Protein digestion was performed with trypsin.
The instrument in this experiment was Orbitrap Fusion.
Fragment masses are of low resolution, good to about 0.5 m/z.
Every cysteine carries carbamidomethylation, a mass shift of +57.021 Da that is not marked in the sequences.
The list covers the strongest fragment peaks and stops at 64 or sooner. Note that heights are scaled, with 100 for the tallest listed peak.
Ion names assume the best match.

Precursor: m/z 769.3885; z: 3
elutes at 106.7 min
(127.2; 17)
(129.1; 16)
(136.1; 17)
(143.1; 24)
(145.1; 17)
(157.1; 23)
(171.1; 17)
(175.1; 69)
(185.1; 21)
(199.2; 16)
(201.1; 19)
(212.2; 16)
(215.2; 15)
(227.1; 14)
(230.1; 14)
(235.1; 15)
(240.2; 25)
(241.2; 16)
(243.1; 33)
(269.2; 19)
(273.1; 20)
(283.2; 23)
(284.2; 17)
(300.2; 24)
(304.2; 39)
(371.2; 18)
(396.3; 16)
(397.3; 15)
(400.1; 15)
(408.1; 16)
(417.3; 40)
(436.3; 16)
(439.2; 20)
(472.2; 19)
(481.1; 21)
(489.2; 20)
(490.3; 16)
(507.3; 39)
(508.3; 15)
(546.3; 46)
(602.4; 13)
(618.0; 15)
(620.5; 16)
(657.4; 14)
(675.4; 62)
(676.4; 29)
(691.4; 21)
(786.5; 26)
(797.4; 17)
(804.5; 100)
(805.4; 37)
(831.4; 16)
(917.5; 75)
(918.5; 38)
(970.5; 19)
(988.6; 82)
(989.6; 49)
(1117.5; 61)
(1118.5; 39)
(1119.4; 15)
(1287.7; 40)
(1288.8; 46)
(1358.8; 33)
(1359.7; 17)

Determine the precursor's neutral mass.
By the relation M = (m/z − 1.00728) × 3, M is 2305.144 Da.

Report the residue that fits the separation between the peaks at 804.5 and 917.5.
Here the gap is 113.0, a match for leucine or isoleucine (L/I) with its residue mass of 113.1.

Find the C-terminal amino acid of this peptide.
Arginine (R)

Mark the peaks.
175.1 is y1, 304.2 is y2, 417.3 is y3, 546.3 is y4, 675.4 is y5, 804.5 is y6, 917.5 is y7, 988.6 is y8, 1117.5 is y9, 1287.7 is y11, 1358.8 is y12, 145.1 is b2, 273.1 is b3, 436.3 is b4, 507.3 is b5, 620.5 is b6, 691.4 is b7, 157.1 is y1-H2O, 657.4 is y5-H2O, 786.5 is y6-H2O, 970.5 is y8-H2O, 127.2 is b2-H2O, 489.2 is b5-H2O, 602.4 is b6-H2O, 831.4 is b9-H2O, 136.1 is immonium Y, 508.3 is b5+i, 676.4 is y5+i, 805.4 is y6+i, 918.5 is y7+i, 989.6 is y8+i, 1118.5 is y9+i, 1359.7 is y12+i

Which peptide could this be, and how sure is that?
GSQYAIAGTVAGLEALEEEIER (confidence 0.99)

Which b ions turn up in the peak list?
b2, b3, b4, b5, b6 and b7.

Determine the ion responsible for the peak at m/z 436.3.
m/z 436.3 = b4; the first 4 residues (GSQY), charge 1+.

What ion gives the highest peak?
m/z 804.5 represents y6, namely the last 6 residues (EEEIER), charge 1+.